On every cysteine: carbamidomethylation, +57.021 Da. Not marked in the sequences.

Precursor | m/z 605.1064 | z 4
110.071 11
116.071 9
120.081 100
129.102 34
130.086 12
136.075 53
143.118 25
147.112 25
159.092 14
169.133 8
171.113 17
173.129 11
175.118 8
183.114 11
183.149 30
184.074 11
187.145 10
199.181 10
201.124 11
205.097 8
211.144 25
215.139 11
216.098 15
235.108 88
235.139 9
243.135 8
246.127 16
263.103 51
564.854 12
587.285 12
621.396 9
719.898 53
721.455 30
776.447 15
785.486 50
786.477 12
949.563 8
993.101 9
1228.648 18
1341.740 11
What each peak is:
ion	m/z
y1-H2O+	129.102
y1-NH3+	130.086
immonium Y	136.075
a2+	143.118
y1+	147.112
b2+	171.113
y10++	564.854
y11++	621.396
y13++	721.455
y14++	785.486
y17++	949.563
Suggested sequence: AVVYSNTIQSIIAIIRAMGRLK
Confidence: very likely, 90%
Modifications: none
Molecular formula: C108H189N31O29S
Matched intensity: 31%
Protein match: Guanine nucleotide-binding protein G(i) subunit alpha-1 (GNAI1, P63096)
Residues: 71-92
Species: Homo sapiens

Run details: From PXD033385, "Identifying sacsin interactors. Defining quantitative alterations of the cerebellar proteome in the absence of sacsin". Species in the dataset: Homo sapiens and Mus musculus. Conditions of this sample: strain: C57BL/6; material: cerebellum; genotype: wild type; extract: whole tissue lysate (8 M urea); method: Orbitrap Exploris 480. Protease for the digest: trypsin. Ion dissociation was performed by HCD.